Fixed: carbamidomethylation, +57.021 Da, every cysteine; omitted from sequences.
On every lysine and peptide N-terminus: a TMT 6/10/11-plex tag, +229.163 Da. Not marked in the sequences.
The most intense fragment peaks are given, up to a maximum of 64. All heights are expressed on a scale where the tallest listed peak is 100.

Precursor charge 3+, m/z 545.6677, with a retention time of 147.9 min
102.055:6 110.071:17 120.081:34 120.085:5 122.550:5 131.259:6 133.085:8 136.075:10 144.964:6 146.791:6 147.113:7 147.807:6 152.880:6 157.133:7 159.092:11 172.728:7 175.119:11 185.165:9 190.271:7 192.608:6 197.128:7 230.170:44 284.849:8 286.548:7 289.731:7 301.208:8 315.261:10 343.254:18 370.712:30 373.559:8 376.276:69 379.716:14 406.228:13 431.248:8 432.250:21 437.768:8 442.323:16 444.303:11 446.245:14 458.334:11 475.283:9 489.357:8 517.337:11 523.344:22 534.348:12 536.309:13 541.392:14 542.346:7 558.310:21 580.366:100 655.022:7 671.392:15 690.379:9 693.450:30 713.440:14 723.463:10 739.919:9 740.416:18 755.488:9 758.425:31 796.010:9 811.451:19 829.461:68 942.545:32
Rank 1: AQELSALLGFK [0.99]
Modifications: only the fixed ones; Elemental formula: C70[13C]8H129N15[15N]2O20; Theoretical neutral mass: 1633.9809 Da; Precursor error: +0.2 ppm; Explained intensity: 51%; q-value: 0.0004; From protein: Haloacid dehalogenase like hydrolase domain containing 5 (HDHD5, A0ABI8A0P4); Protein positions: 141-151; Species: Felis catus; Order taken from the database: Q2-E3
Peak assignments: 580.37 (y3) | 376.28 (y1) | 829.46 (b6) | 230.17 (cleaved tag) | 120.08 (imm F) | 942.55 (b7) | 758.43 (b5) | 693.45 (y4) | 523.34 (y2) | 558.31 (b3) | 811.45 (b6-H2O) | 740.42 (b5-H2O) | 671.39 (b4) | 301.21 (b1) | 102.06 (imm E)

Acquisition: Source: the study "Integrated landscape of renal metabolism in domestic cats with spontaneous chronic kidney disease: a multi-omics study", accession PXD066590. This sample is of Felis catus origin. Sample details: material: kidney medulla. Protein cleavage by trypsin. Instrument = Orbitrap Fusion Lumos.